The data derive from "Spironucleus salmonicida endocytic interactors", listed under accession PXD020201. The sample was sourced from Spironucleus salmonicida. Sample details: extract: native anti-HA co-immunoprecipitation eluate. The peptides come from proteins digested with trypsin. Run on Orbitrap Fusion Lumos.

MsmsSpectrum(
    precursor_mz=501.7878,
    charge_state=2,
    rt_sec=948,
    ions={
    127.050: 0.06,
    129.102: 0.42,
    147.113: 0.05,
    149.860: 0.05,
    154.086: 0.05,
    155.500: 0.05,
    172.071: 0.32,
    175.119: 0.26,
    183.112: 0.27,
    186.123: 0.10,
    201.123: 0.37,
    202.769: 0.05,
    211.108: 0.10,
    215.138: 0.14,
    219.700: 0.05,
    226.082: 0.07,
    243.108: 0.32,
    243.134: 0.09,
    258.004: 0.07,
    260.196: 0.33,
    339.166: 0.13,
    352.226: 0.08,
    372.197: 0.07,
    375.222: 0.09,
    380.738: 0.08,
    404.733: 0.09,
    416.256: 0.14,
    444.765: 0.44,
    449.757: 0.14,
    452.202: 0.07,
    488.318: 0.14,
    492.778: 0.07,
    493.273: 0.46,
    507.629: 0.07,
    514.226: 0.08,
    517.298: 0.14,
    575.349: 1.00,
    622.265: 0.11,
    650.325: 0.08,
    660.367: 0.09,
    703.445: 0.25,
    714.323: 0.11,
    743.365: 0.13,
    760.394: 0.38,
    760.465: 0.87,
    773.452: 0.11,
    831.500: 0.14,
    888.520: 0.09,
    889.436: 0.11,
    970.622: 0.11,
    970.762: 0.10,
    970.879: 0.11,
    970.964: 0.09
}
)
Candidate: NGAGKSSLLR, probability 99%
Formula: C41H75N15O14
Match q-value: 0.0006
Taxon: Spironucleus salmonicida
Observed mass: 1001.561 Da
Residues whose order the peaks leave open: S7-L9
Peaks accounted for: {"y1": 175.119, "y4": 488.318, "y5": 575.349, "y6": 703.445, "y6²⁺": 352.226, "y7": 760.465, "y7²⁺": 380.738, "y8": 831.500, "y8²⁺": 416.256, "y9": 888.520, "y9²⁺": 444.765, "b2": 172.071, "b3": 243.108, "b3-NH3": 226.082, "p-H2O²⁺": 492.778, "p-NH3²⁺": 493.273, "int SL-H2O": 183.112, "int GK": 186.123, "int SL": 201.123}